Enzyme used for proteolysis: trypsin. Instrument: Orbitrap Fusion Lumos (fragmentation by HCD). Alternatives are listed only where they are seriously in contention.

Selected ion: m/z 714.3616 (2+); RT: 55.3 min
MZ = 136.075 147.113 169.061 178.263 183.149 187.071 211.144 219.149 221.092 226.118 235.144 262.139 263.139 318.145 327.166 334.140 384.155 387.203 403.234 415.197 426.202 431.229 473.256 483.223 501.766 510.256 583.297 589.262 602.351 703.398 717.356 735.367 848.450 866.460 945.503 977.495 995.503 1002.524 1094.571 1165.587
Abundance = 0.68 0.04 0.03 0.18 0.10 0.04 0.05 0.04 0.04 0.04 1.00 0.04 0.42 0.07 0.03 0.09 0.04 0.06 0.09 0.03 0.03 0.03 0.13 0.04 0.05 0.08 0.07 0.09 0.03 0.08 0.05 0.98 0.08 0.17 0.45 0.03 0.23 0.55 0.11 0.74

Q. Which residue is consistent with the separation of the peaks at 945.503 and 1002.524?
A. The spacing comes out at 57.021. That corresponds to glycine (G), residue mass 57.021.

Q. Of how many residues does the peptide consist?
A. Its length is 12 residues.

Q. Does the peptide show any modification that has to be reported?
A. No modification to report.

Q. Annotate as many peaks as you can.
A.
immonium Y	136.075
y1	147.113
PL-CO internal	183.149
PL internal	211.144
YG internal	221.092
PQ internal	226.118
a2	235.144
y2	262.139
b2	263.139
YGP internal	318.145
PQT internal	327.166
b3	426.202
YGPL internal	431.229
y8++	473.256
b4	483.223
y9++	501.766
y4	510.256
y10++	583.297
PQTFD internal	589.262
y6-H2O	717.356
y6	735.367
y7	848.450
y8	945.503
y9	1002.524
y10	1165.587

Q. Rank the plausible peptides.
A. YVYGPLPQTFDK
Match confidence: 99%